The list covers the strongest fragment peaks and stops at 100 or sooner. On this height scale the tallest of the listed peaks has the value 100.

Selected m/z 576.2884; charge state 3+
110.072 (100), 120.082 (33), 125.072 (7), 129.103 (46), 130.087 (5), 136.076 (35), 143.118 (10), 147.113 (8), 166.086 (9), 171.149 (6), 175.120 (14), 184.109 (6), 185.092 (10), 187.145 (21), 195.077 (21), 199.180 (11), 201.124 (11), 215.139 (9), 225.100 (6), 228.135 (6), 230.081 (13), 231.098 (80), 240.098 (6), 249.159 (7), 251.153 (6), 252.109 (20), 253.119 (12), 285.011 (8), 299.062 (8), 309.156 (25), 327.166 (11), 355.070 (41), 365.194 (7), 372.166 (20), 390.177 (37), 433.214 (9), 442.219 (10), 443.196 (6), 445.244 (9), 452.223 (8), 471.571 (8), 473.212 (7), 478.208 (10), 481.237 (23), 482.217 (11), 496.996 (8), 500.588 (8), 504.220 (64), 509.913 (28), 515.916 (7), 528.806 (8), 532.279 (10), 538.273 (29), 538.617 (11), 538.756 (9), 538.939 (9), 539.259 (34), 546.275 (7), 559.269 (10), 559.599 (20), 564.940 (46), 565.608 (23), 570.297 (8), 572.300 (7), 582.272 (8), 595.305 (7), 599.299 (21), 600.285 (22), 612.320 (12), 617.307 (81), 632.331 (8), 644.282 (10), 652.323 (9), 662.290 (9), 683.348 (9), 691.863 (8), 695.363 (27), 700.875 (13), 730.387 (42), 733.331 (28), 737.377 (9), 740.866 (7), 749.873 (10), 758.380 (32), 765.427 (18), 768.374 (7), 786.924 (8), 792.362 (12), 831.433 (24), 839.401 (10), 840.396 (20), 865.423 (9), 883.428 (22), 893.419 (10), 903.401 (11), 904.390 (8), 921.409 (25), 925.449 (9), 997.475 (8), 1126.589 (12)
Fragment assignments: 166.086 -> y(1) | 253.119 -> y(2) | 390.177 -> y(3) | 504.220 -> y(4) | 617.307 -> y(5) | 309.156 -> y(5)²⁺ | 730.387 -> y(6) | 831.433 -> y(7) | 700.875 -> y(13)²⁺ | 758.380 -> y(14)²⁺ | 538.273 -> y(15)³⁺ | 997.475 -> b(10) | 612.320 -> b(12)²⁺ | 372.166 -> y(3)-H2O | 599.299 -> y(5)-H2O | 600.285 -> y(5)-NH3 | 691.863 -> y(13)-H2O²⁺ | 749.873 -> y(14)-NH3²⁺ | 195.077 -> b(2)-NH3 | 792.362 -> b(8)-NH3 | 184.109 -> a(2) | 365.194 -> internal LNH | 452.223 -> internal LNHS | 110.072 -> H immonium | 120.082 -> F immonium
Top candidate: NPDARPSASTLLNHSF
How sure: confident
Formula: C74H115N23O25
Theoretical neutral mass: 1725.8434 Da
Mass error: -0.0 ppm
Share of listed intensity explained: 38%
Species: Homo sapiens
Order not shown by the fragments: A4-S9

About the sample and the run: The sample was sourced from Homo sapiens. Precursor fragmentation: HCD.